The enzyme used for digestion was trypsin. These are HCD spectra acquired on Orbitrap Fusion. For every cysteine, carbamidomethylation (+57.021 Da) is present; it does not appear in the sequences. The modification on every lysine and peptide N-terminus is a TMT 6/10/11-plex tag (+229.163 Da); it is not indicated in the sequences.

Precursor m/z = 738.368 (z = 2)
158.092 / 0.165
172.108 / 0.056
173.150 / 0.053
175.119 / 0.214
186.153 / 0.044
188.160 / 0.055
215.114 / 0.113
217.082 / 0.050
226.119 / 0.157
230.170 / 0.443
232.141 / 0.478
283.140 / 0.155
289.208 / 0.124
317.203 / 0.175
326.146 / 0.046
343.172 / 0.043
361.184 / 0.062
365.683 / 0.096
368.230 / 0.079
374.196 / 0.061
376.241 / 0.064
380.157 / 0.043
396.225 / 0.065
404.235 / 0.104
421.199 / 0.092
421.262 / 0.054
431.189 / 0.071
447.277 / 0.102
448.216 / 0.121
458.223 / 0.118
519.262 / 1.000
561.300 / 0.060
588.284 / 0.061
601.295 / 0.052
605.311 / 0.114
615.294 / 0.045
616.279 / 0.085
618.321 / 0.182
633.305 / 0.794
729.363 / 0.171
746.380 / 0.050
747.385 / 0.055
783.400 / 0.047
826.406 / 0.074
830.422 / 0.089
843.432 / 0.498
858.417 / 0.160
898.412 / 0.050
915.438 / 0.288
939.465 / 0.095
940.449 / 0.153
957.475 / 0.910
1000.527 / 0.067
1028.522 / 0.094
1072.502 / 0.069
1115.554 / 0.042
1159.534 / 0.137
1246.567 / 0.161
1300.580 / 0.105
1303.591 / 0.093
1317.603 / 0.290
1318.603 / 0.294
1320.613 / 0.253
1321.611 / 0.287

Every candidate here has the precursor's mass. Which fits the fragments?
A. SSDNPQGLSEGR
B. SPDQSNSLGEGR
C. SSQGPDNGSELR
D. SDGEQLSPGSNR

The answer is A.

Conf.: very high
Fragment annotation: 158.09 y1-NH3 | 175.12 y1 | 215.11 y2-NH3 | 217.08 internal SE | 226.12 internal PQ | 230.17 intact tag | 232.14 y2 | 283.14 internal PQG | 289.21 a1 | 317.20 b1 | 343.17 y3-H2O | 361.18 y3 | 376.24 a2 | 396.23 internal PQGL | 404.24 b2 | 431.19 y4-NH3 | 448.22 y4 | 519.26 b3 | 561.30 y5 | 601.30 y6-NH3 | 605.31 a4 | 615.29 b4-H2O | 616.28 b4-NH3 | 618.32 y6 | 633.31 b4 | 729.36 precursor-H2O(2+) | 746.38 y7 | 826.41 y8-NH3 | 830.42 a6 | 843.43 y8 | 858.42 b6 | 898.41 b7-NH3 | 915.44 b7 | 939.47 y9-H2O | 940.45 y9-NH3 | 957.48 y9 | 1000.53 a8 | 1028.52 b8 | 1072.50 y10 | 1115.55 b9 | 1159.53 y11